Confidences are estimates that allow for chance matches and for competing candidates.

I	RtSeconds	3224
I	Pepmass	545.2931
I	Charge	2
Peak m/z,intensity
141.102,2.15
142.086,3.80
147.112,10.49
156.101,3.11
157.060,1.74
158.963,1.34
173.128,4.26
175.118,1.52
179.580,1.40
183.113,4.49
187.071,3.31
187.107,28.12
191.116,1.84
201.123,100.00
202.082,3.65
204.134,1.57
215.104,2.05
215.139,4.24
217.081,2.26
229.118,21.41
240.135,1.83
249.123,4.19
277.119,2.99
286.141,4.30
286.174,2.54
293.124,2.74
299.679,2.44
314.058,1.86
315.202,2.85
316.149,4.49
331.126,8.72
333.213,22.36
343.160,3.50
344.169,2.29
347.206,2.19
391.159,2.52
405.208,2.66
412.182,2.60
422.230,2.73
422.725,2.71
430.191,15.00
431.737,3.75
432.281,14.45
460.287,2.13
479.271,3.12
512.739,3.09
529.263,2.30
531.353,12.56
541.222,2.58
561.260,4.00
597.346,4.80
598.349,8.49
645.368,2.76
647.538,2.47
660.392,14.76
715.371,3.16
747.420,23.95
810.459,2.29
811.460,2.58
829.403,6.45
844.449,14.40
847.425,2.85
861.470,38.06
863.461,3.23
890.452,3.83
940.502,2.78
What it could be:
  DLNSEVVK[Carboxymethyl]K (70%)
Fragment annotation: 201.123 -> a2+, 861.470 -> y7+, 747.420 -> y6+, 333.213 -> y2+, 229.118 -> b2+, 430.191 -> b4+, 660.392 -> y5+, 432.281 -> y3+, 531.353 -> y4+, 147.112 -> y1+, 331.126 -> int. NSE, 316.149 -> int. SEV, 202.082 -> int. NS, 343.160 -> b3+, 479.271 -> y8-NH3++, 315.202 -> y2-H2O+, 422.230 -> y7-H2O++, 422.725 -> y7-NH3++, 412.182 -> b4-H2O+, 541.222 -> b5-H2O+, 286.174 -> int. VK[Carboxymethyl], 217.081 -> int. SE

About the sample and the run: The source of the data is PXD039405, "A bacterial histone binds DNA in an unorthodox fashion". Protease for the digest: trypsin. Note that fragmentation was by HCD.